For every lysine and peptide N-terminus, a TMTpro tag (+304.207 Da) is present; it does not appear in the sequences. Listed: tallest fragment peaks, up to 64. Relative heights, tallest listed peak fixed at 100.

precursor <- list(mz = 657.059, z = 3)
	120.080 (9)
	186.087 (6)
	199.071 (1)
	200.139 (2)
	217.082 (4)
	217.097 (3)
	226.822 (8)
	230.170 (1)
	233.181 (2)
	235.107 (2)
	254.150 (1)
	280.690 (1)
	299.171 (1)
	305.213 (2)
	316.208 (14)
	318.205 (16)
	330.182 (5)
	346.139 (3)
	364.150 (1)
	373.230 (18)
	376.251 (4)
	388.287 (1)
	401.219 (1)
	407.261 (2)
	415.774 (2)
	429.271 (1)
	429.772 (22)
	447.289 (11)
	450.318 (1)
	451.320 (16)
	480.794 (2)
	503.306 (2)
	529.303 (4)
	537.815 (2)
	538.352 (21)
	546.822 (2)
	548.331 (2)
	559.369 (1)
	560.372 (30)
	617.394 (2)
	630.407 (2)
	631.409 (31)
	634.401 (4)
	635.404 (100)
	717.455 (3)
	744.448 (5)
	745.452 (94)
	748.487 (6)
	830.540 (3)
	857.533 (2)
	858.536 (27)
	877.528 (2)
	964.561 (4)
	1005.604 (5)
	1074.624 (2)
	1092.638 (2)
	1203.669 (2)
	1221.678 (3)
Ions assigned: y1 at 451.320, y2 at 538.352, y3 at 635.404, y3^2+ at 318.205, y4 at 748.487, y5 at 877.528, y6 at 964.561, b1 at 376.251, b2 at 447.289, b3 at 560.372, b4 at 631.409, b5 at 745.452, b6 at 858.536, b7 at 1005.604, b8 at 1092.638, b9 at 1221.678, y3-18 at 617.394, b8-18 at 1074.624, b9-18 at 1203.669, a5 at 717.455, a6 at 830.540, internal AN at 186.087, internal SE-18 at 199.071, internal SE at 217.082, internal FS-18 at 217.097, internal FS at 235.107, internal LAN at 299.171, internal FSE-18 at 346.139, internal FSE at 364.150, Imm-F at 120.080, whole tag at 305.213
Best hit: AALANLFSELPSK, probability 50%; else AALANIFSELPSK, probability 50%
Leucine and isoleucine cannot be told apart here.
Measured neutral mass: 1968.155 Da

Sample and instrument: The peptides result from digestion with trypsin. The instrument in this experiment was Orbitrap Fusion Lumos.